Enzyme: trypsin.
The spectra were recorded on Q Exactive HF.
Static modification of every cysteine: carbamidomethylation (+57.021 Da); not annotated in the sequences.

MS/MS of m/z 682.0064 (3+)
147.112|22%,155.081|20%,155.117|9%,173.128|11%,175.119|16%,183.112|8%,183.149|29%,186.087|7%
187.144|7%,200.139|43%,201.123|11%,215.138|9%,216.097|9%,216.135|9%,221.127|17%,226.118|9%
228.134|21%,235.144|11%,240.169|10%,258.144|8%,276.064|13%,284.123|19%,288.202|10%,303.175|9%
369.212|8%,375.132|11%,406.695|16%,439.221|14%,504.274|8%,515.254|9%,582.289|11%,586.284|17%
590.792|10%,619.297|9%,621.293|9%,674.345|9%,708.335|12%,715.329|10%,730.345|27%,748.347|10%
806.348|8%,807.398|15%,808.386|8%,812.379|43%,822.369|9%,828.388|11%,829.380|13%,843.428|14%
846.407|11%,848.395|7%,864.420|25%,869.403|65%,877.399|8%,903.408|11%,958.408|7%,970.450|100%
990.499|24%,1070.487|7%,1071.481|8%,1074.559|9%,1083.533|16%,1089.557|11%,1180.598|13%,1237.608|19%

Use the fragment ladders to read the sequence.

Precursor (3+) at m/z 682.0064: neutral mass 2042.997 Da.

y ions: C-terminus first, starting mass water plus a proton (19.018):
y1 147.112: +128.094 = K
y3 439.221: +292.109 = a gap that could be E + Y
y4 586.284: +147.063 = F
y5 715.329: +129.045 = E
y6 812.379: +97.050 = P
y7 869.403: +57.024 = G
y8 970.450: +101.047 = T
y9 1083.533: +113.083 = L/I
y10 1180.598: +97.065 = P
y11 1237.608: +57.010 = G
The whole peptide (MH+) lies 806.40 above the last y ion, matching an unresolved gap

Starting from a proton (1.007), the b series reads from the N-terminus:
b2 216.135: +215.128 = a gap that could be K + S
b(n) 621.293: +405.158 = an unresolved gap
b(n) 708.335: +87.042 = S
b(n) 807.398: +99.063 = V
b(n) 864.420: +57.022 = G
b(n) 1074.559: +210.139 = a gap that could be L/I + P

Partial sequence: [215.128][405.158]SVGPLTGPEF[292.109]K. Mass does not tell L from I, so L stands for either.

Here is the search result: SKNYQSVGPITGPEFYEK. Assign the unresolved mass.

The gap of 215.128 is SK, calculated 215.127.
The gap of 405.158 is NYQ, calculated 405.165.
The gap of 292.109 is YE, calculated 292.106.
The peptide's calculated mass is 2042.995 Da.

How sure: 99%
Peak assignments:
147.112 y1
439.221 y3
586.284 y4
715.329 y5
812.379 y6
406.695 y6 2+
869.403 y7
970.450 y8
1083.533 y9
1180.598 y10
590.792 y10 2+
1237.608 y11
216.135 b2
621.293 b5
708.335 b6
807.398 b7
864.420 b8
1074.559 b10
258.144 y2-H2O
582.289 y10-NH3 2+
846.407 b8-H2O
155.081 int. GP
187.144 int. IT-CO
215.138 int. IT
216.097 int. QS
284.123 int. GPE
369.212 int. GPIT
Likely interfering peptide: DCVFITNPDQR (2+), giving y1 175.119, b2 276.064, y2 303.175, b3 375.132, y4 515.254, y6 730.345, y7 843.428, y8 990.499